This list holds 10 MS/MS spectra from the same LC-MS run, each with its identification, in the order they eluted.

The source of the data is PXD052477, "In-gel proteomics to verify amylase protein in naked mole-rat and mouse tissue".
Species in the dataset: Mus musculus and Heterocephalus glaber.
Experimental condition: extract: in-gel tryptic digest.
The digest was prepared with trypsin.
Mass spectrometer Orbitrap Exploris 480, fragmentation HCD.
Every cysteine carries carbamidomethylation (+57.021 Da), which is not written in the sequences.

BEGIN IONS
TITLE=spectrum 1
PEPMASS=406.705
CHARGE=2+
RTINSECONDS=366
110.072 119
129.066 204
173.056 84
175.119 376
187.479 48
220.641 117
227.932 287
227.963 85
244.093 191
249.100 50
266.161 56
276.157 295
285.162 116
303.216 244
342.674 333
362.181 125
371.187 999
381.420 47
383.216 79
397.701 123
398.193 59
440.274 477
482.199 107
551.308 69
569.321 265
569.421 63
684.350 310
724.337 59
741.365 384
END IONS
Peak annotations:
y1+ 175.119
y2+ 303.216
y3+ 440.274
y4+ 569.321
y4++ 285.162
y5+ 684.350
y5++ 342.674
y6+ 741.365
y6++ 371.187
b2+ 129.066
b3+ 244.093
y4-H2O+ 551.308
y4-H2O++ 276.157
y6-NH3+ 724.337
y6-H2O++ 362.181
precursor-H2O++ 397.701
precursor-NH3++ 398.193
int. GD 173.056
int. HK 266.161
H immonium 110.072
ID: AGDEHKR, probability 0.99
Matched intensity: 85%; Cleavages seen: 6 of 6; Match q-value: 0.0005; Termini: one end was not made by the enzyme; Residues the ladder does not order: none

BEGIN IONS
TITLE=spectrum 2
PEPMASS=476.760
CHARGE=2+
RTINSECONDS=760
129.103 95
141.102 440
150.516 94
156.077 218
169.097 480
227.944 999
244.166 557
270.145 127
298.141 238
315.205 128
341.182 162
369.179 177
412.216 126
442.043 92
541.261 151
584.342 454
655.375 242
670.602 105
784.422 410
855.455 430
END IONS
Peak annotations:
y2+ 244.166
y3+ 315.205
y6+ 584.342
y7+ 655.375
y8+ 784.422
y9+ 855.455
b2+ 169.097
b3+ 298.141
b4+ 369.179
y1-H2O+ 129.103
a2+ 141.102
a3+ 270.145
a4+ 341.182
ID: PAEAPTAAPK, probability 0.99
Matched intensity: 69%; Cleavages seen: 6 of 9; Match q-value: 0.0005; Residues the ladder does not order: P5-A7, P9-K10

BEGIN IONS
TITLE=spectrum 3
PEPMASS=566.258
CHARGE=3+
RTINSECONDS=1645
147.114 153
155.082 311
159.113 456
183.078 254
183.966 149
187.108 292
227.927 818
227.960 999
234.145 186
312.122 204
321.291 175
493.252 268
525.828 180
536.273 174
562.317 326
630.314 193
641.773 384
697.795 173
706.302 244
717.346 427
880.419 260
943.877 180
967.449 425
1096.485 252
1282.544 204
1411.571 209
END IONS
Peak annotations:
y3+ 493.252
y4+ 630.314
y5+ 717.346
y6+ 880.419
y7+ 967.449
y8+ 1096.485
y10+ 1282.544
y10++ 641.773
y11+ 1411.571
y11++ 706.302
b2+ 187.108
b12++ 697.795
a2+ 159.113
ID: VSVEGEESYSHW(kyn)QR, probability 0.85
Matched intensity: 48%; Cleavages seen: 10 of 13; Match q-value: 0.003; Residues the ladder does not order: V1-S2, G5-E6, Q13-R14

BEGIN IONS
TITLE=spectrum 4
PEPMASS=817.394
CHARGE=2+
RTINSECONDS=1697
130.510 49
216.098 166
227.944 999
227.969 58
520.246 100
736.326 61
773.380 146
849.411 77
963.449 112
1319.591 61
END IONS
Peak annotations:
y5+ 520.246
y7+ 736.326
y8+ 849.411
y9+ 963.449
b2+ 216.098
ID: SQVENINLTN(deam)GNSSR, probability 0.85
Matched intensity: 28%; Cleavages seen: 5 of 14; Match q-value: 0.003; Residues the ladder does not order: S1-Q2, V3-I6, T9-N10, G11-R15

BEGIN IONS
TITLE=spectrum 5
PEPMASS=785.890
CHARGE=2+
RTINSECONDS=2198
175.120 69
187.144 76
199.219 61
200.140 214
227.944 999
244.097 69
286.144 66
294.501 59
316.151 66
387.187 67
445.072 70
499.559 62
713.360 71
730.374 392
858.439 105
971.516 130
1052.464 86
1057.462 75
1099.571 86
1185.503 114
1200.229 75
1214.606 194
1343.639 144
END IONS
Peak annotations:
y1+ 175.120
y6+ 730.374
y7+ 858.439
y8+ 971.516
y10+ 1099.571
y11+ 1214.606
y12+ 1343.639
b7+ 713.360
a2+ 200.140
ID: NLEN(deam)GALQPSELER, probability 0.99
Matched intensity: 42%; Cleavages seen: 7 of 13; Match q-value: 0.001; Residues the ladder does not order: N1-L2, G5-A6, P9-E13

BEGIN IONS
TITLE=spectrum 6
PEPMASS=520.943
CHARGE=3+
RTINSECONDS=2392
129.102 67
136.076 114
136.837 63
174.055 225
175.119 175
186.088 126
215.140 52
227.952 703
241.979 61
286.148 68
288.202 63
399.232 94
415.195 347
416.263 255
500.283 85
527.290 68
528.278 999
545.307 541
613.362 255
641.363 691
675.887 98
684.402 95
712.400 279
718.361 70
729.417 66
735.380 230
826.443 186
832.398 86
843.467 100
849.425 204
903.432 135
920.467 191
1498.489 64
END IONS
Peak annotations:
y1+ 175.119
y2+ 288.202
y3+ 416.263
y4+ 545.307
y5+ 735.380
y6+ 849.425
y7+ 920.467
b2+ 286.148
b3+ 415.195
b4+ 528.278
b5+ 641.363
b6+ 712.400
b7+ 826.443
y3-NH3+ 399.232
y4-H2O+ 527.290
y6-NH3+ 832.398
y7-NH3+ 903.432
a4+ 500.283
a6+ 684.402
int. AN 186.088
ID: REELIANW(kyn)EQIR, probability 0.90
Matched intensity: 72%; Cleavages seen: 10 of 11; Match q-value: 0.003; Residues the ladder does not order: R1-E2

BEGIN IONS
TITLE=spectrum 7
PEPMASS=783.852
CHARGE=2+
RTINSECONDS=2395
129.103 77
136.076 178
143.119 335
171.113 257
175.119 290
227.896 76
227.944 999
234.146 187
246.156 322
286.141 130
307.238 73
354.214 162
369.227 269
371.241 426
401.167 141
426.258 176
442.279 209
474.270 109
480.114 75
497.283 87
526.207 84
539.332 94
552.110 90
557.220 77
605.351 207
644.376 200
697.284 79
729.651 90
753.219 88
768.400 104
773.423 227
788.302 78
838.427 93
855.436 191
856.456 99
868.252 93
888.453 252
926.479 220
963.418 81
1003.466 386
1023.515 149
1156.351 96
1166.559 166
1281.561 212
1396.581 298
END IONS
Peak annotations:
y1+ 175.119
y2+ 246.156
y4+ 474.270
y6+ 644.376
y7+ 773.423
y8+ 888.453
y9+ 1003.466
y11+ 1281.561
y12+ 1396.581
b2+ 171.113
b3+ 286.141
b4+ 401.167
a2+ 143.119
Y immonium 136.076
ID: AVDDYDDEGLLDAR, probability 0.99
Matched intensity: 40%; Cleavages seen: 10 of 13; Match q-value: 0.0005; Termini: one end was not made by the enzyme; Residues the ladder does not order: A1-V2, G9-L10, L11-D12

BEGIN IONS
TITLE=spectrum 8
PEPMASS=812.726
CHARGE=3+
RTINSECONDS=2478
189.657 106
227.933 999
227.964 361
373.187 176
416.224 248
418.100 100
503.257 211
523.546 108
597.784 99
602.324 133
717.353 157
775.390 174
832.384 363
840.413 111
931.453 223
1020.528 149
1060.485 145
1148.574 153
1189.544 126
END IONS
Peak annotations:
y4+ 416.224
y5+ 503.257
y6+ 602.324
y7+ 717.353
y8+ 832.384
y9+ 931.453
y10+ 1060.485
y11+ 1189.544
b7+ 775.390
int. PFQ 373.187
ID: KTEELSSPFQVEEVDDVSPGSR at M+1, probability 0.90
Matched intensity: 47%; Cleavages seen: 9 of 21; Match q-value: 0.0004; Residues the ladder does not order: K1-S7, P8-V11, P19-R22

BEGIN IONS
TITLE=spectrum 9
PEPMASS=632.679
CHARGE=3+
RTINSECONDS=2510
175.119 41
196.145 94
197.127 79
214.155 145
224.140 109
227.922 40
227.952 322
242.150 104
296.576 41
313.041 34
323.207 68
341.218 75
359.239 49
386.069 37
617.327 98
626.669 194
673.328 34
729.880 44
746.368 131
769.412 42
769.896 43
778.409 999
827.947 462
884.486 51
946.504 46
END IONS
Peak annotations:
y1+ 175.119
y3+ 359.239
y5+ 617.327
y6+ 746.368
y12++ 729.880
y13++ 778.409
y14++ 827.947
y15++ 884.486
b2+ 242.150
b3+ 341.218
y13-H2O++ 769.412
y13-NH3++ 769.896
b2-H2O+ 224.140
b3-H2O+ 323.207
a2+ 214.155
precursor-H2O+++ 626.669
int. VP 197.127
ID: QLVPIRDQSLQ(deam)EELAR, probability 0.98
Matched intensity: 81%; Cleavages seen: 8 of 15; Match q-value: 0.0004; Residues the ladder does not order: I5-L10, L14-A15

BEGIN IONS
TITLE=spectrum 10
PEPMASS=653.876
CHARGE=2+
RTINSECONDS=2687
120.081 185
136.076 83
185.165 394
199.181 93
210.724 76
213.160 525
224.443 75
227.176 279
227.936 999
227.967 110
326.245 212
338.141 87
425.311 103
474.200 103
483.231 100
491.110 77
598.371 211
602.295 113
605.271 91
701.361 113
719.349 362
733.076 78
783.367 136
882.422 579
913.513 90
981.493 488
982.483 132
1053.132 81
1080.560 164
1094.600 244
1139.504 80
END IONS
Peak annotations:
y4+ 483.231
y7+ 783.367
y8+ 882.422
y9+ 981.493
y10+ 1094.600
b2+ 213.160
b3+ 326.245
b4+ 425.311
a2+ 185.165
int. II-CO 199.181
int. II 227.176
F immonium 120.081
Y immonium 136.076
ID: VIIVVKDGPGFY, probability 0.90
Matched intensity: 53%; Cleavages seen: 5 of 11; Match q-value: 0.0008; Termini: one end was not made by the enzyme; Residues the ladder does not order: V1-I2, K6-G8, P9-Y12